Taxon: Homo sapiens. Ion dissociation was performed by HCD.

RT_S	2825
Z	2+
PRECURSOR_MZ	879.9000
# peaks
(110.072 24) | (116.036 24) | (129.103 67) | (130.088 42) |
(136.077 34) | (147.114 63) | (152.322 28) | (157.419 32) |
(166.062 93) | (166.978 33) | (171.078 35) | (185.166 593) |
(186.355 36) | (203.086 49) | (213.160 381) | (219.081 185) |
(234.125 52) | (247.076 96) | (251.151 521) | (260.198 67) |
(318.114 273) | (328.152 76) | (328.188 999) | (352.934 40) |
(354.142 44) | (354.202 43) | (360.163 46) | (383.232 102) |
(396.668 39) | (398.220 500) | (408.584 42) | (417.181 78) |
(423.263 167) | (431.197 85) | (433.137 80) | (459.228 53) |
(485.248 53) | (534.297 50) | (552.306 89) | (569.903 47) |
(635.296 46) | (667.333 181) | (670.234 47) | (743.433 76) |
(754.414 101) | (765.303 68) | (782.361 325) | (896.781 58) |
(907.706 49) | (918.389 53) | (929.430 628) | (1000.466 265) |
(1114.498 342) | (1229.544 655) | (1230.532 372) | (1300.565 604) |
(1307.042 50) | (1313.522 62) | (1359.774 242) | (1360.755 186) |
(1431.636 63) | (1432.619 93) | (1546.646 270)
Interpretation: VLDMADNAFDDEYLK 0.99
PTMs: none
Chemical formula: C77H115N17O28S
Theoretical neutral mass: 1757.7818 Da
Error: +2.1 ppm
Matched intensity: 61%
Bond coverage: 12 of 14
Protein match: Ecto-ADP-ribosyltransferase 3 (ART3, Q13508)
Observed mass: 1757.785 Da
Labelled peaks:
y1-H2O: 129.10
y1-NH3: 130.09
imm. Y: 136.08
y1: 147.11
a2: 185.17
int MA: 203.09
b2: 213.16
int DM-CO: 219.08
int DM: 247.08
y2: 260.20
int DMA: 318.11
b3: 328.19
int LDM: 360.16
y3: 423.26
int LDMA: 431.20
b4: 459.23
y4-H2O: 534.30
y4: 552.31
y5: 667.33
y6: 782.36
y7: 929.43
y8: 1000.47
y10: 1229.54
y11: 1300.57
y13: 1546.65